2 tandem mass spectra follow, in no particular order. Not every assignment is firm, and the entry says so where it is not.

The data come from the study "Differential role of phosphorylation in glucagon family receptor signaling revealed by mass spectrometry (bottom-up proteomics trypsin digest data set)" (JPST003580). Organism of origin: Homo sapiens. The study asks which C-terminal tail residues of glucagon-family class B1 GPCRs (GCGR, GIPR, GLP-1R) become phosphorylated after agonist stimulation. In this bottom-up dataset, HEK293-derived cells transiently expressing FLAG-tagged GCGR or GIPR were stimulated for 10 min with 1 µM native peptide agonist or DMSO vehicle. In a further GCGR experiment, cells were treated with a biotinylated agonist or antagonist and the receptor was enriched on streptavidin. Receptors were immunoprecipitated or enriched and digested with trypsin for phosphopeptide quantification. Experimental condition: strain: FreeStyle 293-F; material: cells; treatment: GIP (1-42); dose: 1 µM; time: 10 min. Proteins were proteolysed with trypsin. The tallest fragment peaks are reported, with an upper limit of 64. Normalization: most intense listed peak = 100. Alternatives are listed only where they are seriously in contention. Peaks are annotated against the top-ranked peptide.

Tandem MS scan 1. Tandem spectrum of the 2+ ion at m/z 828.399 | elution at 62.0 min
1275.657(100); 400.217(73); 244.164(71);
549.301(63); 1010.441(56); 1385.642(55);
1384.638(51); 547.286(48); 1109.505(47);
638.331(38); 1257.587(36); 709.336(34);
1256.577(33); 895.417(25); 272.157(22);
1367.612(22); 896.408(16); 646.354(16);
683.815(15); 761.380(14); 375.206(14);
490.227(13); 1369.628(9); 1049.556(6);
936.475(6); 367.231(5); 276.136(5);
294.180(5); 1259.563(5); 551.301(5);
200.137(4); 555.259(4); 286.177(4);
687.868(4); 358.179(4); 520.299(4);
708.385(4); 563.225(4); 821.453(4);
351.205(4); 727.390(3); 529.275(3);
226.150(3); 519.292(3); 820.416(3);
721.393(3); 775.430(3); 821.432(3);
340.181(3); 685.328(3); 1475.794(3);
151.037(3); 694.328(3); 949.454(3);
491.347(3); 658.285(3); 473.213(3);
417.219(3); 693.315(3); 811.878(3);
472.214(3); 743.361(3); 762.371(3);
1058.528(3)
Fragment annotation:
a2+	244.164
b2+	272.157
y2+	294.180
y3+	351.205
b3+	400.217
QFVD internal	490.227
a4+	519.292
b4-H2O+	529.275
b4+	547.286
y5+	549.301
y9++	555.259
b5+	646.354
y11-H2O++	683.815
y6+	709.336
b6-H2O+	743.361
b6+	761.380
y7+	895.417
y8+	1010.441
y9+	1109.505
y10+	1256.577
y10+ isotope	1257.587
y11-NH3+	1367.612
y11+	1384.638
y11+ isotope	1385.642
Assignment: [+57.0215]-TIQFVDWC[+57.0215]PTGFK
Posterior probability: 0.65
Not ruled out: something unlisted, probability 0.35

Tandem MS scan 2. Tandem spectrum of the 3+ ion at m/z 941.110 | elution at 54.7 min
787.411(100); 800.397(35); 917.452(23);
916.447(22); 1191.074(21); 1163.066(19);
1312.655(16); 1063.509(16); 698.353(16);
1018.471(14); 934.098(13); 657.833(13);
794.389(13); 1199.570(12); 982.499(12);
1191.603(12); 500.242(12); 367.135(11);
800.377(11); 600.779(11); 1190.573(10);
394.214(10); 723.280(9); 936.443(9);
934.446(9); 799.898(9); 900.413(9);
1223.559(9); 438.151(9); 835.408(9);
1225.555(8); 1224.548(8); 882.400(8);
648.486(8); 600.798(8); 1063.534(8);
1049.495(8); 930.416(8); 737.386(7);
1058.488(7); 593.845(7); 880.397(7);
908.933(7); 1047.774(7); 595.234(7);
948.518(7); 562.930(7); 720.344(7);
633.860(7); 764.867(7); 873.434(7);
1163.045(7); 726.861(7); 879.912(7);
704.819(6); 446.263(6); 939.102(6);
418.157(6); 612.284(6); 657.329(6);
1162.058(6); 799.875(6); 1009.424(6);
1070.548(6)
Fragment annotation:
y7++	394.214
b8++	500.242
y10++	612.284
b12-H2O++	698.353
y12++	704.819
y7+	787.411
b14++	799.898
b15++	879.912
b7-H2O+	882.400
b7+	900.413
y8+	916.447
y8+ isotope	917.452
y9+	1063.534
b10+	1199.570
y10+	1223.559
b11+	1312.655
Assignment: AYH[+57.0215]EQLTVAEITNAC[+57.0215]FEPANQMVK
Posterior probability: 0.20
Not ruled out: [+57.0215]-AYHEQLTVAEITNAC[+57.0215]FEPANQMVK, probability 0.10; something unlisted, probability 0.70